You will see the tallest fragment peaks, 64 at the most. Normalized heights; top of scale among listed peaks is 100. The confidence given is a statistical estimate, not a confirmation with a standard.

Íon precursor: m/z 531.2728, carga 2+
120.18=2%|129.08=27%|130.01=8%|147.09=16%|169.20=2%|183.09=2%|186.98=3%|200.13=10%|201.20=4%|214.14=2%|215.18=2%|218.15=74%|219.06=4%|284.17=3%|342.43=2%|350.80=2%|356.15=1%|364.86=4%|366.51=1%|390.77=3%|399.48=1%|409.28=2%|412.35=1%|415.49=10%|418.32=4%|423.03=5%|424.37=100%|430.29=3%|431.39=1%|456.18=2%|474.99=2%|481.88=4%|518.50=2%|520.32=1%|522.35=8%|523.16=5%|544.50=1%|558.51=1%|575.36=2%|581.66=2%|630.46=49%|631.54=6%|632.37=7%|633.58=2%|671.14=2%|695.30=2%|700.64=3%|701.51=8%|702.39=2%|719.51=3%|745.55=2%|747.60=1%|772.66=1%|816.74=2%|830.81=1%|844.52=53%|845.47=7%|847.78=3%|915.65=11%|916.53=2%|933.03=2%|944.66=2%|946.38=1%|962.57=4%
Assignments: y1 +K 147.09, y2 +A 218.15, y4 +PD 430.29, y6++ +RN 350.80, y7++ +F 424.37, y8 +D 962.57, y8++ 481.88, b2 +VD 215.18, b5 +FRN 632.37, b7 +PD 844.52, b8 +A 915.65, y1-H2O 129.08, y2-H2O 200.13, y7-H2O++ 415.49, a6 701.51, prec-H2O++ 522.35, immonium F 120.18, y4 isotope 431.39, b7 isotope 845.47, b8 isotope 916.53
Sequence: VDFRNPDAK
Est. probability: 99%
Chemical formula: C46H72N14O15
Theoretical neutral mass: 1060.5302 Da
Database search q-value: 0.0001
Precursor neutral mass: 1060.531 Da
Residues whose order the peaks leave open: R4-N5, P6-D7

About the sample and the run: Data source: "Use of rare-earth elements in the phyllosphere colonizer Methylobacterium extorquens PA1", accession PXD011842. Organism of origin: Methylorubrum extorquens PA1. The sample: strain: PA1; material: bacterial cells. Digestion protease: trypsin. Tandem mass spectra were obtained on Orbitrap Fusion by means of HCD fragmentation. Low-resolution MS/MS; allow 0.5 m/z on fragment masses.